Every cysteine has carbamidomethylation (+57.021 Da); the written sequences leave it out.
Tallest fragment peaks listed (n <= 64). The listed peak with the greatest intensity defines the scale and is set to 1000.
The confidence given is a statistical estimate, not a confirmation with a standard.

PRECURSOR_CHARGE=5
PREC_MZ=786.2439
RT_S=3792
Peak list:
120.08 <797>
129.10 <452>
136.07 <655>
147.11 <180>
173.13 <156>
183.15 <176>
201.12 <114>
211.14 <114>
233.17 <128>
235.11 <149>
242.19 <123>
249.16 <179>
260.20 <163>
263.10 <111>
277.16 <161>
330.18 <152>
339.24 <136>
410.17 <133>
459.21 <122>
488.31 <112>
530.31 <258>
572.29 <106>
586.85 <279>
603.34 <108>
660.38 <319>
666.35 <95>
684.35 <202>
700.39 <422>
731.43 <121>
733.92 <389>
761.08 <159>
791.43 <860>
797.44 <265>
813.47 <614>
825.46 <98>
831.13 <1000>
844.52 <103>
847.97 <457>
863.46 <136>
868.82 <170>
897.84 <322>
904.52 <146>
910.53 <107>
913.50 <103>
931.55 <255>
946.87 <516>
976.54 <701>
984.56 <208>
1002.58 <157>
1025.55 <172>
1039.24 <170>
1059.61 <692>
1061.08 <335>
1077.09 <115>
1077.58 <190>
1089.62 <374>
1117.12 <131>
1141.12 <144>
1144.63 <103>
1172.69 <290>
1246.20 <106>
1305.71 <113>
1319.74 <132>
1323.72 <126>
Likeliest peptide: IKSLEEIYLFSLPIKESEIIDFFLGASLKDEVLK
Assignment confidence: near certain, 99%
Theoretical neutral mass: 3926.1584 Da | Intensity explained: 82% | Cleavages seen: 24 of 33 | From protein: Small ribosomal subunit protein uS5 (RPS2, P15880) | Location: 75-108 | Protein's organism: Homo sapiens | Residues whose order the peaks leave open: I1-K2, S3-E6, P13-I14, K15-E18, E31-V32
Peak annotations: y1 147.11, y2 260.20, y4 488.31, y5 603.34, y6 731.43, y7 844.52, y8 931.55, y9 1002.58, y10 1059.61, y10^2 530.31, y11 1172.69, y11^2 586.85, y12^2 660.38, y13^2 733.92, y14^2 791.43, y15^2 847.97, y16^2 904.52, y20^2 1141.12, y20^3 761.08, y22^2 1246.20, y22^3 831.13, y23^3 868.82, y24^3 897.84, y25^3 946.87, y26^3 984.56, b2 242.19, b6 700.39, b7 813.47, b8 976.54, b9 1089.62, b11 1323.72, b19^2 1117.12, b11-H2O 1305.71, internal SL-CO 173.13, internal LP-CO 183.15, internal SL 201.12, internal LP 211.14, internal FS 235.11, internal IY-CO 249.16, internal DF 263.10, internal IY 277.16, internal PIK 339.24, internal DFF 410.17, internal SLEE 459.21, internal PIKESE 684.35, imm(F) 120.08, imm(Y) 136.07

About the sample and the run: The origin of the sample is Homo sapiens. The protein sample was treated with trypsin for digestion. Fragmentation used: HCD.